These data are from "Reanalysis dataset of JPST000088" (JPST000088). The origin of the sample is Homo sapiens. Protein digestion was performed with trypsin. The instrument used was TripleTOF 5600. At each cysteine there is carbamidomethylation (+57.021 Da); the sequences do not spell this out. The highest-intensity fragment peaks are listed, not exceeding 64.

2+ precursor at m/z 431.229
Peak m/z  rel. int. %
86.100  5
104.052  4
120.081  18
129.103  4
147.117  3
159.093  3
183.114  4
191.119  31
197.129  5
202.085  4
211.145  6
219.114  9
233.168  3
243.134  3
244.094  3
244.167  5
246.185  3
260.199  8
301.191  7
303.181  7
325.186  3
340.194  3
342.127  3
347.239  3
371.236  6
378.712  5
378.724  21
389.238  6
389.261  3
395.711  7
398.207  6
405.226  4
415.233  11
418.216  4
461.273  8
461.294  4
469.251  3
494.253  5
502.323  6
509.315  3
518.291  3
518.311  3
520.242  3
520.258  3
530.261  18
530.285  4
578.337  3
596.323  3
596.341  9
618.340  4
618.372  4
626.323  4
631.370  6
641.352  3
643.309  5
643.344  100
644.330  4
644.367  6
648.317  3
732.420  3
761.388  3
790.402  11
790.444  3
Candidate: AFLDNGPK (prob. 99%)
Calculated mass: 860.4392 Da | Backbone bonds with an ion: 6 of 7 | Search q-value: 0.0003 | From protein: Eukaryotic translation initiation factor 4 gamma 2 (EIF4G2, P78344) | Position in protein: 314-321 | Residues whose order the peaks leave open: P7-K8
Peak annotations: 643.34 [y6], 191.12 [a2], 530.26 [y5], 120.08 [imm F], 415.23 [y4], 219.11 [b2], 395.71 [y7(2+)], 301.19 [y3], 398.21 [y4-NH3], 244.17 [y2], 626.32 [y6-NH3], 129.10 [y1-H2O]